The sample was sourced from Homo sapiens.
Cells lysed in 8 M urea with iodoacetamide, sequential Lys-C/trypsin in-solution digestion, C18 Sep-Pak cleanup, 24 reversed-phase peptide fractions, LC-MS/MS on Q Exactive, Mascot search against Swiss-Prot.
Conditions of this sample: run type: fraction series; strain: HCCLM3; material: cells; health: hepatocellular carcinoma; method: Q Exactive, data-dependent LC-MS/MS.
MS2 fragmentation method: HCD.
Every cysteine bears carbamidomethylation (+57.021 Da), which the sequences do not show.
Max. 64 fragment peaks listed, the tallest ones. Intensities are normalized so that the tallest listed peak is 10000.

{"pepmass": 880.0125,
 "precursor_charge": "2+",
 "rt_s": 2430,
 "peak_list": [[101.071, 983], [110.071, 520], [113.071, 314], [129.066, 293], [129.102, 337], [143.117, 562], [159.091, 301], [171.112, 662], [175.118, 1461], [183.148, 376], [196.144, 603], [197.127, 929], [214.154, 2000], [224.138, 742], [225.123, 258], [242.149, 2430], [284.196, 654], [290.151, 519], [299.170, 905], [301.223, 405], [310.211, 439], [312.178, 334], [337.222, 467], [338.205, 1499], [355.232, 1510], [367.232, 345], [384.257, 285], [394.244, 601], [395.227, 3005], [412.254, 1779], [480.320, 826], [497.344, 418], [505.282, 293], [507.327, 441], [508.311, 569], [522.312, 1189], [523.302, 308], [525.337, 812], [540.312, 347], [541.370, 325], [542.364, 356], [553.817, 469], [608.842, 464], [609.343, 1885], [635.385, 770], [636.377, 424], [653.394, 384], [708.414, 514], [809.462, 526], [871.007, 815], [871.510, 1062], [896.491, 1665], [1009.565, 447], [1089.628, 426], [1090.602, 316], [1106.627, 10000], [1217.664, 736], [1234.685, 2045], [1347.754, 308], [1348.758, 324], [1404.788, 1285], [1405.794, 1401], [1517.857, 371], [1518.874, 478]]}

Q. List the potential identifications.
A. QLLGLQPISTVSPLHR
Confidence in the match: near certain, 99%

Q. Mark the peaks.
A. a1 101.071, imm(H) 110.071, internal LG-CO 143.117, internal LG 171.112, y1 175.118, a2 214.154, b2-H2O 224.138, b2-NH3 225.123, b2 242.149, internal LLG 284.196, internal GLQ 299.170, y2 312.178, b3-H2O 337.222, b3-NH3 338.205, b3 355.232, a4 384.257, b4-H2O 394.244, b4-NH3 395.227, b4 412.254, a5 497.344, y4-NH3 505.282, b5-H2O 507.327, b5-NH3 508.311, y4 522.312, b5 525.337, y10 2+ 553.817, y11-H2O 2+ 608.842, y5 609.343, b6-H2O 635.385, b6 653.394, y6 708.414, y7 809.462, p-H2O 2+ 871.007, p-H2O 2+ M+1 871.510, y8 896.491, y9 1009.565, y10 1106.627, y11-NH3 1217.664, y11 1234.685, y13 1404.788, y13 M+1 1405.794

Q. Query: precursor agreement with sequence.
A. Since the calculated m/z is 880.0149, the error works out to -2.7 ppm.

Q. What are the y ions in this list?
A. y1, y2, y4, y5, y6, y7, y8, y9, y10, y11 and y13.

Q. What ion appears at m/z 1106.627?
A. Assignment for m/z 1106.627: y10, i.e. the last 10 residues (PISTVSPLHR), charge 1+.

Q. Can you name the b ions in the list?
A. b2, b3, b4, b5 and b6.